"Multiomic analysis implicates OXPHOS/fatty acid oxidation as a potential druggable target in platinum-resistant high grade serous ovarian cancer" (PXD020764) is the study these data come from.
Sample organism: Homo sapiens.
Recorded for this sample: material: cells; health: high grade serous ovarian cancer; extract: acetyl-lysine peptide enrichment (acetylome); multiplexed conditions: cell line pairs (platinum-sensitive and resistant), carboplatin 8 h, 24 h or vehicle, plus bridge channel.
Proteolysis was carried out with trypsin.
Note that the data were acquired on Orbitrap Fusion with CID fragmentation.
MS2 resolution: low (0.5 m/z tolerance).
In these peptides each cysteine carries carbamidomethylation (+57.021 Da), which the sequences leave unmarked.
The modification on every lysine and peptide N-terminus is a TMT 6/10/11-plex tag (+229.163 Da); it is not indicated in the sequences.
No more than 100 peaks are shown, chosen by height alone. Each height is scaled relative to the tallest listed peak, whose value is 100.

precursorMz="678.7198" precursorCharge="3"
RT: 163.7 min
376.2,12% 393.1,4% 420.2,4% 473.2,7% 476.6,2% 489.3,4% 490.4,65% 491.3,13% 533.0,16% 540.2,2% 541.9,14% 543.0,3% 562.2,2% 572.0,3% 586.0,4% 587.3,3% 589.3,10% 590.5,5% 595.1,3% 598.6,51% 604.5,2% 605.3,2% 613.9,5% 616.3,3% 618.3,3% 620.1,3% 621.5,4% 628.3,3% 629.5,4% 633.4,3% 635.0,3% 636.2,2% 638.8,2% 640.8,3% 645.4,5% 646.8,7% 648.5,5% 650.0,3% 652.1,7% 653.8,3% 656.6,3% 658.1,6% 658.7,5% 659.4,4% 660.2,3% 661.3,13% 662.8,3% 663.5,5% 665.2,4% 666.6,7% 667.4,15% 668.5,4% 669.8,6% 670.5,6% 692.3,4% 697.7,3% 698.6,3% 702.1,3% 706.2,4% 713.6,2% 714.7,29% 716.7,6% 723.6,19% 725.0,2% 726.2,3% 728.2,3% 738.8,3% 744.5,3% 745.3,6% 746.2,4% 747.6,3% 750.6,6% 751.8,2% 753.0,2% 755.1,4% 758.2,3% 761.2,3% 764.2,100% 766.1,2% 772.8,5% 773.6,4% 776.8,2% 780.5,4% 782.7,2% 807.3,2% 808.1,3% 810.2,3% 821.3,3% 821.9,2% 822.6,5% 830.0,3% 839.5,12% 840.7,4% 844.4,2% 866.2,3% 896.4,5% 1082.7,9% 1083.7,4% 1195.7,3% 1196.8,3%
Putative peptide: IFTFGTWIYSVNK (99%)
Molecular formula: C94[13C]8H150N18[15N]2O23; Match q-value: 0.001; Protein match: E3 ubiquitin-protein ligase XIAP (XIAP, P98170); Residues: 269-281; Species: Homo sapiens
Matched peaks:
b11-H2O++ or y11-H2O++	764.2
y2 or b2	490.4
b8++	598.6
b10++	723.6
b7-H2O++	533.0
b7++	541.9
y1	376.2
y5	839.5
y3	589.3
b7	1082.7
b6	896.4
y3 13C	590.5
y5 13C	840.7
b7 13C	1083.7
b8	1195.7